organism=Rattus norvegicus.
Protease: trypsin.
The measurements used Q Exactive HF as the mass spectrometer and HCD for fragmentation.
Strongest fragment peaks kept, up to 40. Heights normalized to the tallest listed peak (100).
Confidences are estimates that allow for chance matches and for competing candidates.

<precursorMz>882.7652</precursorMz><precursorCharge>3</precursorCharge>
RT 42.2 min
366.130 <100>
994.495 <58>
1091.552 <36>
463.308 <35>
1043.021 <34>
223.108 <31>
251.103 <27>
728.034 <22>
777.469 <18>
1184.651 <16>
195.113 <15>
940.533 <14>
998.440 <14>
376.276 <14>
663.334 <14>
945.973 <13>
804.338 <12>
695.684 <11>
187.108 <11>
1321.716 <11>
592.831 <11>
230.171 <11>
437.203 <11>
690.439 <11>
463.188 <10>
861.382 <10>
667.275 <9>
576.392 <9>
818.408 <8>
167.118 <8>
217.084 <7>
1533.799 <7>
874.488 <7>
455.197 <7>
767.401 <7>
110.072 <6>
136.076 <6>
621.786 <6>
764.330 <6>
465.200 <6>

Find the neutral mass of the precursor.
Using (m/z − 1.00728) × 3, the mass is 2645.274 Da.

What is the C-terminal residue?
Lysine [K].

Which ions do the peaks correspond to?
ion	m/z
immonium H	110.072
immonium Y	136.076
internal-PP-CO	167.118
internal-PP	195.113
a2	223.108
cleaved tag	230.171
b2	251.103
b3	366.130
y1	376.276
a4	437.203
internal-PPME	455.197
y2	463.308
b4	465.200
y3	576.392
y8++	592.831
internal-PPMEPD	667.275
y4	690.439
y11++	767.401
y5	777.469
y6	940.533
y14++	945.973
y15++	994.495
y16++	1043.021
y17++	1091.552
y8	1184.651
y9	1321.716
y11	1533.799

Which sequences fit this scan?
SYDVPPPPMEPDHPFYSNISK(tmt)
Confidence: 99%
Lower-ranked matches: n/a

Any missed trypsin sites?
There are none.

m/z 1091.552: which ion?
mz=1091.552; ion=y17++; description=the last 17 residues (PPPPMEPDHPFYSNISK), charge 2+

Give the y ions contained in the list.
y1, y2, y3, y4, y5, y6, y8, y9, y11, y14, y15, y16 and y17.

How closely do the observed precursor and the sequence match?
The calculated value is m/z 882.7631, and the resulting error is +2.4 ppm.